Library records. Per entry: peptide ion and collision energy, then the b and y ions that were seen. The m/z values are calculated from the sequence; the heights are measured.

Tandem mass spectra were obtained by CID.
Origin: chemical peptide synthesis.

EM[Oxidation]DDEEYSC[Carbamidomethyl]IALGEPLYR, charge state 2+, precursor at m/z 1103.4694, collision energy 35
338.182 186 y2
392.112 37 b3
451.266 64 y3
507.139 104 b4
516.298 17 y9 2+
548.319 7246 y4
636.182 233 b5
639.829 8 y11 2+
677.362 1324 y5
721.361 41 y12 2+
734.383 10000 y6
765.224 356 b6
785.882 39 y13 2+
847.467 4878 y7
850.403 54 y14 2+
907.917 32 y15 2+
918.504 6167 y8
928.288 623 b7
965.430 50 y16 2+
1015.320 346 b8
1031.588 1354 y9
1175.350 387 b9
1191.619 1653 y10
1278.651 3506 y11
1288.434 1558 b10
1359.472 1599 b11
1441.714 1965 y12
1472.556 2979 b12
1529.577 510 b13
1570.757 641 y13
1658.620 2515 b14
1699.800 240 y14
1755.672 20 b15
1814.827 97 y15
1868.756 166 b16
1929.854 148 y16

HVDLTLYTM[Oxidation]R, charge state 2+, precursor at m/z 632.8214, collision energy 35
237.135 2834 b2
322.154 112 y2
340.192 11 b6 2+
350.178 23 y5 2+
352.162 805 b3
423.202 491 y3
457.244 75 y7 2+
465.246 1143 b4
472.248 55 b8 2+
564.292 80 y9 2+
566.293 634 b5
586.265 1390 y4
679.377 707 b6
699.349 1244 y5
800.397 2139 y6
842.441 562 b7
913.481 1650 y7
943.488 180 b8
1028.508 10000 y8
1090.524 105 b9
1127.577 1760 y9

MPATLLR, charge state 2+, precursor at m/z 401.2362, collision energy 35
175.119 10000 y1
229.101 1334 b2
287.190 308 y5 2+
288.203 4937 y2
300.138 2421 b3
335.716 6123 y6 2+
401.287 23 y3
502.335 1097 y4
514.269 405 b5
573.372 2742 y5
627.353 401 b6
670.425 4272 y6